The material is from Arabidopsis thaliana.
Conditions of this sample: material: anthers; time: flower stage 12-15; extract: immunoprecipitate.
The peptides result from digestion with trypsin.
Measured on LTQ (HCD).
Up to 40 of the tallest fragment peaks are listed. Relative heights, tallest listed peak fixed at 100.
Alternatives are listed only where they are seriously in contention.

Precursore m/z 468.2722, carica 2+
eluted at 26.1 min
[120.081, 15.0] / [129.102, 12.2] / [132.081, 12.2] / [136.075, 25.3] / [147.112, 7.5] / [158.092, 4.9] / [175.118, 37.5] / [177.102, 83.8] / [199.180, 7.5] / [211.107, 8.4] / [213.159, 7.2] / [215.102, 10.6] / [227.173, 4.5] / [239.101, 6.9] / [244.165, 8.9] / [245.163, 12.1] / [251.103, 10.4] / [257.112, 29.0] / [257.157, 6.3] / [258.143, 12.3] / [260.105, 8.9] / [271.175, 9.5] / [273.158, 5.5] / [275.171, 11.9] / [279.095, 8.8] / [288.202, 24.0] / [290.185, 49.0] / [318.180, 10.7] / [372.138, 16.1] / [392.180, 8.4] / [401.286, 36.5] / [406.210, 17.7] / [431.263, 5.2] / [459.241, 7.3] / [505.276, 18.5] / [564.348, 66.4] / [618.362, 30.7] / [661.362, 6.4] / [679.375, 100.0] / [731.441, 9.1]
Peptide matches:
  [Carbamidomethyl]-FLIVMQK - probable
Mods: carbamidomethylation on the N-terminus | Theoretical neutral mass: 934.5310 Da | Precursor mass error: -1.2 ppm | Backbone bonds with an ion: 6 of 6 | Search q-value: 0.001 | Measured neutral mass: 934.530 Da | Stretches of unproven order: none
Peak identities: imm F (120.081); y1-H2O (129.102); y1 (147.112); a1 (177.102); y2-H2O (257.157); y2-NH3 (258.143); y2 (275.171); a2 (290.185); b2 (318.180); y3 (406.210); b3 (431.263); y4 (505.276); y5 (618.362); b5 (661.362); y6 (731.441)